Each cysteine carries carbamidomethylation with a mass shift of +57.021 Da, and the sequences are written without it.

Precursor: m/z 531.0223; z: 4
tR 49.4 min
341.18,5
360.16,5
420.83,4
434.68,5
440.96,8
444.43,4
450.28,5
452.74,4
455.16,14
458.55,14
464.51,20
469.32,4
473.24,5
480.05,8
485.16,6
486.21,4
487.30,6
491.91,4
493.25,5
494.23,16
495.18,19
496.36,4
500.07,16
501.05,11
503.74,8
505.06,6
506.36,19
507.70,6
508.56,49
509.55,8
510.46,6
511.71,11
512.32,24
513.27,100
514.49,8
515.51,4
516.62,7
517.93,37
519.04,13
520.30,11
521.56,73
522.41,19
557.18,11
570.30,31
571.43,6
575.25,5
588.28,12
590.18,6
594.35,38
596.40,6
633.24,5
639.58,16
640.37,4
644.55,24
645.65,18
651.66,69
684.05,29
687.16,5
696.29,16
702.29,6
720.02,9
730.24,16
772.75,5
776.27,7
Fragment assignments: 360.16 [y4+]; 473.24 [y5+]; 570.30 [y6+]; 730.24 [y7+]; 594.35 [y17+++]; 651.66 [y19+++]; 341.18 [b4+]; 696.29 [b14++]; 517.93 [b15+++]; 588.28 [y11++ or b17+++]; 571.43 [y6+ isotope]
Sequence: APGDVHSGKPTCALCPLVGGK
Probability correct: 99%
Modifications: only the fixed ones; Cleavages seen: 6 of 20; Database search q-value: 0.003; Protein match: E3 ubiquitin-protein ligase TRIM56 (Trim56, Q80VI1); Position in protein: 90-110

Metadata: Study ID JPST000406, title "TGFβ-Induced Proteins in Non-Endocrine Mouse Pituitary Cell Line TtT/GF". The sample analysed here came from Mus musculus. Sample conditions: strain: TtT/GF; material: cultured cells; silac mix: vehicle (light) and SB431542 TGFβ receptor I inhibitor (heavy); fraction: fraction 24. Cleavage enzyme: trypsin. Data acquired on LTQ Orbitrap. MS2 resolution: low (0.5 m/z tolerance).